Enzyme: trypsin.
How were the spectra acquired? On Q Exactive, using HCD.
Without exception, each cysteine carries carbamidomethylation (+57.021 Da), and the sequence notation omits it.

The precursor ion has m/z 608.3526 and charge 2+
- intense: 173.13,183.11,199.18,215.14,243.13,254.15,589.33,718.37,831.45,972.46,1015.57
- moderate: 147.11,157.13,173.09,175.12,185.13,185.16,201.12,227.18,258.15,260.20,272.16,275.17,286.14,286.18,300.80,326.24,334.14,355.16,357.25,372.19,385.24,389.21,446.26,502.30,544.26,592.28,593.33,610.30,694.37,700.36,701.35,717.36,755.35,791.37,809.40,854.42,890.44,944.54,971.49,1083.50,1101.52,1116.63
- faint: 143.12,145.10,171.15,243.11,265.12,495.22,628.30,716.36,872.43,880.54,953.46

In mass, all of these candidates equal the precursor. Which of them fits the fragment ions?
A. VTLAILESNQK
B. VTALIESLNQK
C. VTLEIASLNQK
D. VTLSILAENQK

Option B. Matched b and y ions per candidate: 9 for A, 13 for B, 8 for C and 6 for D.

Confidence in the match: confident
Ion assignments: b3-H2O (254.15); b2-H2O (183.11); y6 (718.37); y7 (831.45); a2 (173.13); y9 (1015.57); y5 (589.33); int(LI-CO) (199.18); int(LI) (227.18); b3 (272.16); b2 (201.12); y8 (944.54); y3 (389.21); int(TA) (173.09); int(TAL) (286.18); y1 (147.11); int(AL-CO) (157.13); a4 (357.25); b4 (385.24); int(AL) (185.13); y10 (1116.63); y2 (275.17); y6-H2O (700.36); y6-NH3 (701.35); y4 (502.30); y2-NH3 (258.15); y3-NH3 (372.19); int(NQ) (243.11); int(TA-CO) (145.10)
Likely interfering peptide: IEYDTFGELK [z=2] - b2 (243.13); y2 (260.20); y4 (446.26); y5 (593.33); y6 (694.37); y8 (972.46)